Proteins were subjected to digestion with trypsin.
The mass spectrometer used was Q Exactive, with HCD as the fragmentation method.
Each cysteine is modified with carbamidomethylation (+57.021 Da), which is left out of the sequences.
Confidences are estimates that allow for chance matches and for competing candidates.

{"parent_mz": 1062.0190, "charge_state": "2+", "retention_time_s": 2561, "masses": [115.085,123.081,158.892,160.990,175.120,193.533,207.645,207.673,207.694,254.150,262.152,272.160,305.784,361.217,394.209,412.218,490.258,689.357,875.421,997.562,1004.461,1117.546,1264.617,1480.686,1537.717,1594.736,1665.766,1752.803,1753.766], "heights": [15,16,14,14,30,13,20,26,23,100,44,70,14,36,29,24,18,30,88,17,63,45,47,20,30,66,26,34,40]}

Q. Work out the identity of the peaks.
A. 175.120 = y1+, 262.152 = y2+, 361.217 = y3+, 490.258 = y4+, 689.357 = y6+, 875.421 = y8+, 1004.461 = y9+, 1117.546 = y10+, 1264.617 = y11+, 1480.686 = y13+, 1537.717 = y14+, 1594.736 = y15+, 1665.766 = y16+, 1752.803 = y17+, 272.160 = b3+, 254.150 = b3-H2O+

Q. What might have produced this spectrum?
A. GTIVSAGGSEFLEGEQAEVSR (99%)

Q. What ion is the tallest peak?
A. m/z: 254.150 | Ion: b3-H2O+ | Description: the first 3 residues (GTI), charge 1+ after loss of water

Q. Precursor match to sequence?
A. The m/z calculates to 1062.0162, so the error is +2.6 ppm.

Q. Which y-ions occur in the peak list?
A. y1, y2, y3, y4, y6, y8, y9, y10, y11, y13, y14, y15, y16 and y17.